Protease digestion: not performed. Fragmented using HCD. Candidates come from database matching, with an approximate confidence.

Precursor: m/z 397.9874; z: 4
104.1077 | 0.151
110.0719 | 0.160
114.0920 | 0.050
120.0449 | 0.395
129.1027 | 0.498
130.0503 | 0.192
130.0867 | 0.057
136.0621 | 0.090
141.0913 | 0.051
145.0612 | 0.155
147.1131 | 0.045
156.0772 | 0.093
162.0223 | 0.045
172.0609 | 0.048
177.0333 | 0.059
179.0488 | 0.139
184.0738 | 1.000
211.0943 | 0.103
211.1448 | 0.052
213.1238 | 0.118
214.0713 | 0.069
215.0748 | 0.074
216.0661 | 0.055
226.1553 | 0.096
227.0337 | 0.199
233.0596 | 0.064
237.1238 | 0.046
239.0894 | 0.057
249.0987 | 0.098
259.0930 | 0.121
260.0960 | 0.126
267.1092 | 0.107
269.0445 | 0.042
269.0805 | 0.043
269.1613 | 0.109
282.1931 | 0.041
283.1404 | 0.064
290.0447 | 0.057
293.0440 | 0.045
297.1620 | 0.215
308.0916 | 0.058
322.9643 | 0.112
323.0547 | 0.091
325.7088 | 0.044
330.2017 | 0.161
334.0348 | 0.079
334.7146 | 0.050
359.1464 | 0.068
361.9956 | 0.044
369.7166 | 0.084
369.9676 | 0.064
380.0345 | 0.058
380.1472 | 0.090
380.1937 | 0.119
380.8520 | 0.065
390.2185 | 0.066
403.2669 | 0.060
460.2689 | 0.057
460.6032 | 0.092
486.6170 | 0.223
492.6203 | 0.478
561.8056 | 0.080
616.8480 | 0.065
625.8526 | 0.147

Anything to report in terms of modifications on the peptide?
None.

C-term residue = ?
K, that is, lysine.

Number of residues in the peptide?
A total of 14 residues.

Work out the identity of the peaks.
147.1131 y1+ +K | 403.2669 y4+ +AKG | 334.7146 y6++ +HK | 269.1613 y7+++ +H | 561.8056 y10++ +TES | 625.8526 y11++ +K | 460.2689 y12+++ +K | 492.6203 y13+++ +P | 369.7166 y13++++ | 211.1448 b2+ +LP | 129.1027 y1-H2O+ | 130.0867 y1-NH3+ | 616.8480 y11-H2O++ | 110.0719 imm H | 369.9676 y13++++ isotope | 460.6032 y12+++ isotope

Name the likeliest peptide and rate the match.
LPKKTESHHKAKGK
Estimated confidence: near certain